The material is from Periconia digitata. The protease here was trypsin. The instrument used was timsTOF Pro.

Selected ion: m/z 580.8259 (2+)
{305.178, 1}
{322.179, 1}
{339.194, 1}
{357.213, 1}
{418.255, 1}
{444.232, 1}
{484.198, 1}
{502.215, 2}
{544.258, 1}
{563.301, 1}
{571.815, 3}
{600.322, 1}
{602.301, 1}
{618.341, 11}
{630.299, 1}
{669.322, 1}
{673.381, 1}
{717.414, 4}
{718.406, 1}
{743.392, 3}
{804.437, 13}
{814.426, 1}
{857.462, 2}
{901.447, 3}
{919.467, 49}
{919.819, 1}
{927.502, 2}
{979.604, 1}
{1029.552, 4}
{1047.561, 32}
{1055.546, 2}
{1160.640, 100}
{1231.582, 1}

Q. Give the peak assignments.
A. 305.18 [y3]; 418.26 [y4]; 618.34 [y6]; 717.41 [y7]; 804.44 [y8]; 919.47 [y9]; 1047.56 [y10]; 357.21 [b3]; 743.39 [b7]; 927.50 [b9]; 600.32 [y6-18]; 901.45 [y9-18]; 1029.55 [y10-18]; 339.19 [b3-18]; 571.82 [p-18^2]; 1160.64 [p]

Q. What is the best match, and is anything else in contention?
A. LKDSVEALASK
Assignment confidence: very strong, 99%

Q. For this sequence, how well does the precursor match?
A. Using the theoretical m/z of 580.8297, one obtains an error of -6.5 ppm.